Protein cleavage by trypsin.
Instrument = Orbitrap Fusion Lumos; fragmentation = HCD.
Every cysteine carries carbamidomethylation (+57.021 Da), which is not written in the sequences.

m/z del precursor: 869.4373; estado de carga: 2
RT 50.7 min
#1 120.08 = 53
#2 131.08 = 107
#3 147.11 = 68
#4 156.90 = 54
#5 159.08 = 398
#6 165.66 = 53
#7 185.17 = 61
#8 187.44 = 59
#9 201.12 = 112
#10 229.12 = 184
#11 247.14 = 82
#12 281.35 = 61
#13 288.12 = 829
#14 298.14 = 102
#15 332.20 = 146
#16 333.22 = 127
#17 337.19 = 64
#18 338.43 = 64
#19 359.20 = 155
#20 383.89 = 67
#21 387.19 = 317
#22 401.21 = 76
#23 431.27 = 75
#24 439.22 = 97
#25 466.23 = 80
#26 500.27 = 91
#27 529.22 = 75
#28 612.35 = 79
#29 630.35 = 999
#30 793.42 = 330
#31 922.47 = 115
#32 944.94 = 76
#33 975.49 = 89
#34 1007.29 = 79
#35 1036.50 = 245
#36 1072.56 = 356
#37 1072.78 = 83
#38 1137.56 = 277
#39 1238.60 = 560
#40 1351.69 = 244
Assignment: SAEVLTTNEYPAESVK
Conf.: 99%
Modifications: none
Precursor mass error: +7.6 ppm
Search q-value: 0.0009
Observed mass: 1736.860 Da
Peptide ends: one end was not made by the enzyme
Order not shown by the fragments: S1-A2, P11-E13, S14-V15
Identified fragments: y1 at 147.11; y3 at 333.22; y6 at 630.35; y7 at 793.42; y8 at 922.47; y9 at 1036.50; y10 at 1137.56; y11 at 1238.60; y12 at 1351.69; b2 at 159.08; b3 at 288.12; b4 at 387.19; b5 at 500.27; y6-H2O at 612.35; a2 at 131.08; a4 at 359.20; internal EV-CO at 201.12; internal EV at 229.12; internal PAE at 298.14